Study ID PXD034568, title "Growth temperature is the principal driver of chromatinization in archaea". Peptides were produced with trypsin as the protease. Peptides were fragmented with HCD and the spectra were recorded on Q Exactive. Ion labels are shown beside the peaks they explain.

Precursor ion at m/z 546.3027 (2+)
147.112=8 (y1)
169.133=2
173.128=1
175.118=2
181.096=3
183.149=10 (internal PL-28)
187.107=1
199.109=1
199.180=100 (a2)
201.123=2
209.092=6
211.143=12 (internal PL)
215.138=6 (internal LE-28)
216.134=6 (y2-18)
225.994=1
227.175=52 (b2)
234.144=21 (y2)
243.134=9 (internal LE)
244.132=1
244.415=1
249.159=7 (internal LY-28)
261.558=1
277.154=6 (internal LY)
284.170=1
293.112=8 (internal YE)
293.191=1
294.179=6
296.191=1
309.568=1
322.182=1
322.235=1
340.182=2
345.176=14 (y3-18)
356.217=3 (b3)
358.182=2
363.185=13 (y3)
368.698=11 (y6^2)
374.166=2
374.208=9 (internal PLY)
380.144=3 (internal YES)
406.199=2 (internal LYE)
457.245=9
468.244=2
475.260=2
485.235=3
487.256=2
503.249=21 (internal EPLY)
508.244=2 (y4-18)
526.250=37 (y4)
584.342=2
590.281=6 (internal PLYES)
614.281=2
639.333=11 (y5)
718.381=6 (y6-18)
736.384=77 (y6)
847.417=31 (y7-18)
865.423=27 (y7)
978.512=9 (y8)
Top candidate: LLEPLYESK
Match confidence: 0.99
Runners-up: n/a
Elemental formula: C51H82N10O16
Calculated mass: 1090.5910 Da
Mass error: -0.2 ppm
Explained intensity: 89%
Backbone bonds with an ion: 8 of 8
Neutral mass: 1090.591 Da